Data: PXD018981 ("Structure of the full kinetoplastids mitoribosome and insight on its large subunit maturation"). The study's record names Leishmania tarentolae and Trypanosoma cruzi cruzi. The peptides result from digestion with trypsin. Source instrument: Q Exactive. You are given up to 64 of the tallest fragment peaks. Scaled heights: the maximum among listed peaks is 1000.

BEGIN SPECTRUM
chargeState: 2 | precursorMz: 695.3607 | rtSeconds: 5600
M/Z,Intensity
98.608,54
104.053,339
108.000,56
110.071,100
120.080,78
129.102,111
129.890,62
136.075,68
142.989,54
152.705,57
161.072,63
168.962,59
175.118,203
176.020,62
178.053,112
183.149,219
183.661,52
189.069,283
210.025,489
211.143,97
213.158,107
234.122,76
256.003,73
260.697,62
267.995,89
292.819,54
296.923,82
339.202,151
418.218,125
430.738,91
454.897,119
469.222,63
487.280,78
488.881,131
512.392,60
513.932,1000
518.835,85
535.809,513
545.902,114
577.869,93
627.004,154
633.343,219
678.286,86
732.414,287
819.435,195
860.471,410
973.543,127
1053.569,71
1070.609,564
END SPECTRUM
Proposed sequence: MGMPIQVSKGWR - 99%
Mods: none | Monoisotopic mass: 1388.7057 Da | Mass error: +0.8 ppm | Bond coverage: 8 of 11 | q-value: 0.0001 | Observed mass: 1388.707 Da
Peak labels:
104.053 → immonium M
161.072 → a2
175.118 → y1
183.149 → int. PI-CO
189.069 → b2
211.143 → int. PI
339.202 → int. PIQ
418.218 → y3
430.738 → y7(2+)
487.280 → y8(2+)
535.809 → y9(2+)
633.343 → y5
732.414 → y6
860.471 → y7
1053.569 → y9-NH3
1070.609 → y9